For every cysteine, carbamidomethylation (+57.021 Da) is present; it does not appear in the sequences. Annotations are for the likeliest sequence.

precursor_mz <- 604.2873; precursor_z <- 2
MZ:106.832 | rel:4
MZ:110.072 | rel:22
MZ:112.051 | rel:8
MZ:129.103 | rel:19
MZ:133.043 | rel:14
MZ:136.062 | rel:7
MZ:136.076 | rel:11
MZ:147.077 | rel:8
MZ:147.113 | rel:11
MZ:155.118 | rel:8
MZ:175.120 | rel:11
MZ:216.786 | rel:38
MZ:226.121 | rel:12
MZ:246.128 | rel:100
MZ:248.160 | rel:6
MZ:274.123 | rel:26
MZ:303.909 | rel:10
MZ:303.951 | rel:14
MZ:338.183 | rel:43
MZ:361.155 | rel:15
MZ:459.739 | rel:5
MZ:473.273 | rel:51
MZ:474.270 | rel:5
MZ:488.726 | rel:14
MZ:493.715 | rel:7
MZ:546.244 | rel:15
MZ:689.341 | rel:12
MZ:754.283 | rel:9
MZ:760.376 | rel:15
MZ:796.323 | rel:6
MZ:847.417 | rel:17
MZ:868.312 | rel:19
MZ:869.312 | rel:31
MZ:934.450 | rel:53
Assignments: [(129.103, "y1-H2O"), (133.043, "a1"), (147.113, "y1"), (226.121, "int PQ"), (246.128, "a2"), (248.160, "y2"), (274.123, "b2"), (361.155, "b3"), (473.273, "y4"), (689.341, "y6"), (847.417, "y8"), (934.450, "y9")]
Suggested sequence: CLSSATDPQTK (confidence 99%)
Elemental formula: C48H82N14O20S
Monoisotopic mass: 1206.5551 Da
Error: +4.1 ppm
Explained intensity: 52%
Backbone bonds with an ion: 6 of 10
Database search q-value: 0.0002
Order not shown by the fragments: C1-L2, S4-A5, T6-D7, P8-Q9

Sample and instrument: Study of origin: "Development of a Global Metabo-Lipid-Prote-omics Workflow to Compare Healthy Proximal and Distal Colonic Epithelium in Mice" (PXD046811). The sample was prepared from Mus musculus. Sample conditions: genotype: wild type; health: healthy. Proteolytic enzyme: trypsin. Mass spectrometer Q Exactive HF-X, fragmentation HCD.